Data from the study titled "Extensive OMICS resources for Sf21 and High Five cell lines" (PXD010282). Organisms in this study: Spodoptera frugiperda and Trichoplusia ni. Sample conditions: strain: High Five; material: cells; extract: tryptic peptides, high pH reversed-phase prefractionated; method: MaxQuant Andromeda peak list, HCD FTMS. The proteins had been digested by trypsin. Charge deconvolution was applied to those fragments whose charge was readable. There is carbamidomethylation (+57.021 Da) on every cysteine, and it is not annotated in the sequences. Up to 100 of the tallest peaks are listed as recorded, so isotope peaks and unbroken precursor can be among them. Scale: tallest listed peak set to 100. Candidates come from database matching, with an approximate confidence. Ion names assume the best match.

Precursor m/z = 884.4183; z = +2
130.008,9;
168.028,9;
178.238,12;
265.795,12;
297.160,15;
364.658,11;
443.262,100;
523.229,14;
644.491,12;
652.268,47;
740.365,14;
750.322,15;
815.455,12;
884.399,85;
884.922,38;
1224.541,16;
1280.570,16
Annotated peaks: 443.262 y4, 815.455 y8, 740.365 y13^2, 523.229 b5, 652.268 b6 +E, 1224.541 b11
Plausible peptides:
* SSNPHEWDSALTPAQK, 90%
Formula: C76H114N22O27
Calculated mass: 1766.8224 Da
Mass error: -0.2 ppm
Explained intensity: 47%
Source protein: Uncharacterized protein LOC113494928 isoform X1 (LOC113494928, A0A7E5VLU0)
Location: 862-877